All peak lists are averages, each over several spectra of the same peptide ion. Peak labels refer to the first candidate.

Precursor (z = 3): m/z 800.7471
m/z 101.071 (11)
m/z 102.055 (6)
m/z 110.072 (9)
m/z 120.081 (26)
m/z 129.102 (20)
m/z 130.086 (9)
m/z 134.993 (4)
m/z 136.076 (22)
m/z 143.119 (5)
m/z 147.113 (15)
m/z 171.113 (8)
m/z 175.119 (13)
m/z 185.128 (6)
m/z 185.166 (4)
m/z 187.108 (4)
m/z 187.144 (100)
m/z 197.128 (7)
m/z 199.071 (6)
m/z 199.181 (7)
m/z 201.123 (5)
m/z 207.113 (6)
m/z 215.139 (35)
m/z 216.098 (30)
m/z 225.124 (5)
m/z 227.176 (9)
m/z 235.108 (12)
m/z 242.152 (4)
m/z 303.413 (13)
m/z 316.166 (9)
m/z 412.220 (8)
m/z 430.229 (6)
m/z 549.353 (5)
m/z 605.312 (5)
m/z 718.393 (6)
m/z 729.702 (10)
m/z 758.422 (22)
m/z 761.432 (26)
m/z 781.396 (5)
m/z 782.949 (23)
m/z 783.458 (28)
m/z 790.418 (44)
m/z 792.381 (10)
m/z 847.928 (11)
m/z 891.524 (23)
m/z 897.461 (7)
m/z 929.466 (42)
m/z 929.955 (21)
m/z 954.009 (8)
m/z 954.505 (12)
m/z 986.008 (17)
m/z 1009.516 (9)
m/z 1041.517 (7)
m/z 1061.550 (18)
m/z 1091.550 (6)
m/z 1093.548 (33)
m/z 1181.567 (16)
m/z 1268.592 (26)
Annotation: y1 +K (147.113) | y3(2+) +FV (197.128) | y4 +R (549.353) | y6 +PD (761.432) | y13(2+) (790.418) | y14(2+) +D (847.928) | y15(2+) +Y (929.466) | y16(2+) +L (986.008) | y18(2+) +SQ (1093.548) | b2 +TI (215.139) | b4 +SQ (430.229) | y1-H2O (129.102) | y1-NH3 (130.086) | y13-CH4SO(2+) (758.422) | y15-CH4SO(2+) (897.461) | y16-CH4SO(2+) (954.009) | y17-NH3(2+) (1041.517) | y18-CH4SO(2+) (1061.550) | b4-H2O (412.220) | a2 (187.144) | IS internal (201.123) | SQ internal (216.098) | QL internal (242.152) | imm Q (101.071) | imm E (102.055) | imm F (120.081) | imm Y (136.076) | y15(2+)+i (929.955) | y16-CH4SO(2+)+i (954.505)
Proposed peptides:
1) TISQLYDPEKGM(ox)FLPDRFVK	fairly high
Mods: oxidation on M12
Calculated monoisotopic mass: 2399.2195 Da
Cleavages seen: 9 of 19
Residues whose order the peaks leave open: T1-I2, S3-Q4, P8-L14, P15-D16, F18-V19

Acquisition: The sample derives from Escherichia coli. Fragmentation used: HCD.